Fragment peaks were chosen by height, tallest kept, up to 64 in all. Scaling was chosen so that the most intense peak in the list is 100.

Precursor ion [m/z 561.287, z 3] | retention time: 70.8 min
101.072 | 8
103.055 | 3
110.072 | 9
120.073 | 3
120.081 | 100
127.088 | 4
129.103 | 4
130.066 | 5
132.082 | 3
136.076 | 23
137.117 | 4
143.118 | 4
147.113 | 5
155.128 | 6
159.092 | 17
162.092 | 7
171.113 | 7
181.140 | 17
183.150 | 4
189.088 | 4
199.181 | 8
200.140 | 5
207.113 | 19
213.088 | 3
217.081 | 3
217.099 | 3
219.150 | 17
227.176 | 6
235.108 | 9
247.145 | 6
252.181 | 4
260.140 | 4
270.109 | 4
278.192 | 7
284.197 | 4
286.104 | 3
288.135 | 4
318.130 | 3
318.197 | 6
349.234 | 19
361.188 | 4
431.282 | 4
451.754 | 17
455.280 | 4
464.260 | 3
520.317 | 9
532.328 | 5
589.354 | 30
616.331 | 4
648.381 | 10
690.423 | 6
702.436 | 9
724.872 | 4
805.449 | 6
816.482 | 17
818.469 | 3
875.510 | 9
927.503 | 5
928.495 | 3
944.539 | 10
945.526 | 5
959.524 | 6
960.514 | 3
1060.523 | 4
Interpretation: FSSETWQNLGTLHR[+6.0201] - high, 99%
PTMs: a heavy SILAC label on R14; Elemental formula: C68[13C]6H110N22O23; Calculated mass: 1680.8315 Da; Backbone bonds with an ion: 10 of 13; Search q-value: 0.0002; Observed mass: 1680.839 Da
Ions assigned: 181.140 is y1 | 318.197 is y2 | 431.282 is y3 | 532.328 is y4 | 589.354 is y5 | 702.436 is y6 | 816.482 is y7 | 944.539 is y8 | 616.331 is y10++ | 235.108 is b2 | 927.503 is y8-NH3 | 464.260 is y8-NH3++ | 217.099 is b2-H2O | 207.113 is a2 | 143.118 is internal LG-CO | 171.113 is internal LG | 189.088 is internal SE-CO | 217.081 is internal SE | 260.140 is internal TW-CO | 288.135 is internal TW | 318.130 is internal SET | 101.072 is immonium Q | 110.072 is immonium H | 120.081 is immonium F | 159.092 is immonium W

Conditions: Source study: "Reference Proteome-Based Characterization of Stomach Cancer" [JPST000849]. Source species: Homo sapiens. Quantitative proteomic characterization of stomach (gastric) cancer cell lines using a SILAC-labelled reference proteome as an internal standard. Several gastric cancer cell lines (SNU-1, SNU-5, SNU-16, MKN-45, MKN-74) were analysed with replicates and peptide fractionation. The proteins were cleaved with trypsin. The mass spectrometer used was Q Exactive, with HCD as the fragmentation method.